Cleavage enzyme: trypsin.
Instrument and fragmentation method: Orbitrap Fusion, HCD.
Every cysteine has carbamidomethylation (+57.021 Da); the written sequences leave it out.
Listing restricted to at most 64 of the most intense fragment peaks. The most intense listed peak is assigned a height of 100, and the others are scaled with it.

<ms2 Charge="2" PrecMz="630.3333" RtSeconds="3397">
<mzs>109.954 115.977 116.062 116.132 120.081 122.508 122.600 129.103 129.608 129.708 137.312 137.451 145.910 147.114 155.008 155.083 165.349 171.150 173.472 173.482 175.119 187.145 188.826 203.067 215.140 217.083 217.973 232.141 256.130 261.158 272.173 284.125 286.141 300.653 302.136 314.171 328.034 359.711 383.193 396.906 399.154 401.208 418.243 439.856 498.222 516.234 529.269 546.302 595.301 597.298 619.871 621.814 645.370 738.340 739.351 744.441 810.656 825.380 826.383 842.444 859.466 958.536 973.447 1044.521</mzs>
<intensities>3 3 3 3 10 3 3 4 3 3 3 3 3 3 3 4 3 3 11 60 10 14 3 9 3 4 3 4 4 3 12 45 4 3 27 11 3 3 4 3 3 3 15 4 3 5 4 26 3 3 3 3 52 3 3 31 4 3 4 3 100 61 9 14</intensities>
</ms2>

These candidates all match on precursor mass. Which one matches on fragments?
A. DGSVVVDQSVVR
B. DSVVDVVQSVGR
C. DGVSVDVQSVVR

Choose B, DSVVDVVQSVGR.

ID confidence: 99%
Annotation:
* 859.466 = y8
* 958.536 = y9
* 645.370 = y6
* 284.125 = b3-18
* 744.441 = y7
* 302.136 = b3
* 546.302 = y5
* 418.243 = y4
* 314.171 = int VVD
* 175.119 = y1
* 203.067 = b2
* 516.234 = b5
* 232.141 = y2
* 383.193 = b4-18
* 529.269 = y5-17
* 498.222 = b5-18
* 842.444 = y8-17
* 401.208 = b4